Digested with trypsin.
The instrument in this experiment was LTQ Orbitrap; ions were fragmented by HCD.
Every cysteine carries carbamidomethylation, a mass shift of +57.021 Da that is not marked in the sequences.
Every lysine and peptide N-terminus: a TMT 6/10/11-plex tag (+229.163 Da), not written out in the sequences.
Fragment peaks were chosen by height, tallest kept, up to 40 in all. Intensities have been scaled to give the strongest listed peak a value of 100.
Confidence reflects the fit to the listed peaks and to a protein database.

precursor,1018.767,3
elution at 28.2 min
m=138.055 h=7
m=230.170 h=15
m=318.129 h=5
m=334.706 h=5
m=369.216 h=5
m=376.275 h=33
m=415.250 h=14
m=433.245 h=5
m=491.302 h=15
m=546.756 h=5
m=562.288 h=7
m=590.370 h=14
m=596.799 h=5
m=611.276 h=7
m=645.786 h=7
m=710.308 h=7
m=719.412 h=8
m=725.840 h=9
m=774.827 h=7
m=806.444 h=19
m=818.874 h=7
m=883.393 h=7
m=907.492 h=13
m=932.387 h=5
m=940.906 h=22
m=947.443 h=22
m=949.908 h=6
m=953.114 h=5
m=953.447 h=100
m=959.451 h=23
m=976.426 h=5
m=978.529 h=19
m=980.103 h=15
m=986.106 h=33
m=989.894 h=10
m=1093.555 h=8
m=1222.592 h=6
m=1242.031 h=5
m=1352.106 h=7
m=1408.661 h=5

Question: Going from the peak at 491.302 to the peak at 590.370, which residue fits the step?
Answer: Between the peaks lies a gap of 99.068, matching valine (V), for which the residue mass is 99.068.

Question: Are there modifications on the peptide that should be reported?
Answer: Yes - phosphorylation on S5 and phosphorylation on S9.

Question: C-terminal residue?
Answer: Lysine, K.

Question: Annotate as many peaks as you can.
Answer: 376.275 y(1) +K, 491.302 y(2) +D, 590.370 y(3) +V, 719.412 y(4) +E, 806.444 y(5) +S, 907.492 y(6) +T, 978.529 y(7) +A, 1093.555 y(8) +D, 1222.592 y(9) +E, 1408.661 y(11) +GE, 415.250 b(2) +GQ, 334.706 b(4)^2 +PR, 546.756 b(7)^2 +S[Phospho]QE, 611.276 b(8)^2 +E, 369.216 b(5)-98^2, 433.245 b(6)-98^2, 562.288 b(8)-98^2, 645.786 b(9)-98^2, 710.308 b(10)-98^2, 774.827 b(11)-98^2, 932.387 b(14)-98^2, 989.894 b(15)-98^2, 986.106 p-98^3, 318.129 int(TSE), 230.170 intact tag

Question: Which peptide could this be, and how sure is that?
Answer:
- GQPRS[Phospho]QEES[Phospho]EEGEEDATSEVDK, probability 0.99

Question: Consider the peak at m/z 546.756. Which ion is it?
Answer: The signal at m/z 546.756 corresponds to b(7)^2, namely the first 7 residues (GQPRSQE), charge 2+.

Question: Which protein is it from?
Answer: Secretogranin-1 (CHGB, P05060), residues 255 to 276.